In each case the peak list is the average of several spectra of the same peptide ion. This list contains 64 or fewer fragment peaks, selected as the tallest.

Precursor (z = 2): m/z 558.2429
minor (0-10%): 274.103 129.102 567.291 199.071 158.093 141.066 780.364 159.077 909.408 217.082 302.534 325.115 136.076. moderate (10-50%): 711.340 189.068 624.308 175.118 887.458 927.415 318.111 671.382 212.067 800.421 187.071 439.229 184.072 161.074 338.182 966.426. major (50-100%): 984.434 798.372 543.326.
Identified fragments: 984.434 = y9, 798.372 = y7, 711.340 = y6, 189.068 = b2, 624.308 = y5, 175.118 = y1, 927.415 = y8, 318.111 = b3, 187.071 = int GE, 439.229 = y3, 161.074 = a2, 338.182 = y2, 966.426 = y9-H2O, 274.103 = int GES, 567.291 = y4, 199.071 = int ES-H2O, 158.093 = y1-NH3, 780.364 = y7-H2O, 159.077 = int GE-CO, 909.408 = y8-H2O, 217.082 = int ES, 136.076 = immonium Y
Best hit: MGESSGQTYR
Probability: 99%
Competing matches: none in contention
Chemical formula: C44H70N14O18S
Matched intensity: 75%
Bond coverage: 9 of 9
Protein match: Ribonuclease R (rnr, P21499)
Location: 692-701
Organism: Escherichia coli
Order not fixed by the main ion series: none

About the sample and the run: In terms of species, the sample is from Escherichia coli. The technique used to fragment the peptides was HCD.